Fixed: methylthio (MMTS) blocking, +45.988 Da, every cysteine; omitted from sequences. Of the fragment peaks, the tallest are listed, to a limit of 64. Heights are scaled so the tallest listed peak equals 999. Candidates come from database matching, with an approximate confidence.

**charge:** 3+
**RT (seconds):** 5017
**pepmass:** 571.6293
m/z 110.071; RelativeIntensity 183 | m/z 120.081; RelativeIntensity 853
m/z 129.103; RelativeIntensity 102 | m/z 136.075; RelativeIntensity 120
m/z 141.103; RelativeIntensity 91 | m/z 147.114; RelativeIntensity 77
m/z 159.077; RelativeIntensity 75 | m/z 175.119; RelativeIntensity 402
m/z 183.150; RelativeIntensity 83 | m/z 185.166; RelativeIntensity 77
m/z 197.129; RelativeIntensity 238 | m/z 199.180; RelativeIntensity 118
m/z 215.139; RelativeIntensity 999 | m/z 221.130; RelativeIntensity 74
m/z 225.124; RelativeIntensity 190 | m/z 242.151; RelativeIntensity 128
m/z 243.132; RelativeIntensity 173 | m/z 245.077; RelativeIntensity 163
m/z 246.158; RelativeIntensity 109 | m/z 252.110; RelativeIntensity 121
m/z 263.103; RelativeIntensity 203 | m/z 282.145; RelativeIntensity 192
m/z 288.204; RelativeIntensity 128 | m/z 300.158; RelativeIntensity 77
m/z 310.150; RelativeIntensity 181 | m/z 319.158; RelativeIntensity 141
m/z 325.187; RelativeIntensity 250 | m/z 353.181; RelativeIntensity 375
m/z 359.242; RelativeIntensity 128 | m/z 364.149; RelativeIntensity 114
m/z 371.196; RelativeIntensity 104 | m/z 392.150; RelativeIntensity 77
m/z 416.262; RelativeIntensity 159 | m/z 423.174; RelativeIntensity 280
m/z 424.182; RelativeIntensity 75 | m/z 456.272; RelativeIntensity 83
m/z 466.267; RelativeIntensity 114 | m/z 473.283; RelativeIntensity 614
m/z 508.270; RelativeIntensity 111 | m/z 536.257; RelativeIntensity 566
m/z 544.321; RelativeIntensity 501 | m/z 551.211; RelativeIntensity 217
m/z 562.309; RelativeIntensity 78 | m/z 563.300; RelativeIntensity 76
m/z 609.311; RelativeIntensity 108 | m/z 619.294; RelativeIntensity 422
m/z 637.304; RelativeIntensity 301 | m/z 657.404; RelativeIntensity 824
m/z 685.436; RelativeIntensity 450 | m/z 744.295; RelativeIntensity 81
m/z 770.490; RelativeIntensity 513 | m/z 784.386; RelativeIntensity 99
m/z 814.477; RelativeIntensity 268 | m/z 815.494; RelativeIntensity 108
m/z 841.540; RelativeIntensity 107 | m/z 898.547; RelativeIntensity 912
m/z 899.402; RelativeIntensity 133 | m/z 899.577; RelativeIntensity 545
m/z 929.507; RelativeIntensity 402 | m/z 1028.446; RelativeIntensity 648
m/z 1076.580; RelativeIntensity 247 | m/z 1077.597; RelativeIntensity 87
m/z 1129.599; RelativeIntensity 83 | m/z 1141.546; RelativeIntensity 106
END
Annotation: 175.119: y1 +R | 246.158: y2 +A | 359.242: y3 +I | 473.283: y4 +N | 685.436: y6 +IV | 814.477: y7 +E | 929.507: y8 +D | 1076.580: y9 +F | 252.110: b2 +HN | 423.174: b4 +GN | 536.257: b5 +I | 637.304: b6 +T | 319.158: b6++ | 784.386: b7 +F | 899.402: b8 +D | 1028.446: b9 +E | 1141.546: b10 +I | 619.294: b6-H2O | 310.150: b6-H2O++ | 609.311: a6 | 197.129: int. IT-H2O | 215.139: int. IT | 245.077: int. DE | 263.103: int. FD | 364.149: int. TFD | 110.071: immonium H | 120.081: immonium F
Possible identities:
- HNGNITFDEIVNIAR, probability 0.99
Modified residues: none
Chemical formula: C74H117N23O24
Theoretical neutral mass: 1711.8642 Da
Mass error: +1.1 ppm
Matched intensity: 54%
Cleavages seen: 12 of 14
Observed mass: 1711.866 Da
Further peaks fit a co-eluting peptide: EIGALLQQLR/2 at m/z 570.84, with 243.132: b2 | 288.204: y2 | 300.158: b3 | 371.196: b4 | 416.262: y3 | 544.321: y4 | 657.404: y5 | 770.490: y6 | 898.547: y8

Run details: organism=Rattus norvegicus. The enzyme used for digestion was trypsin. Spectra were recorded on Orbitrap Exploris 480 using HCD fragmentation.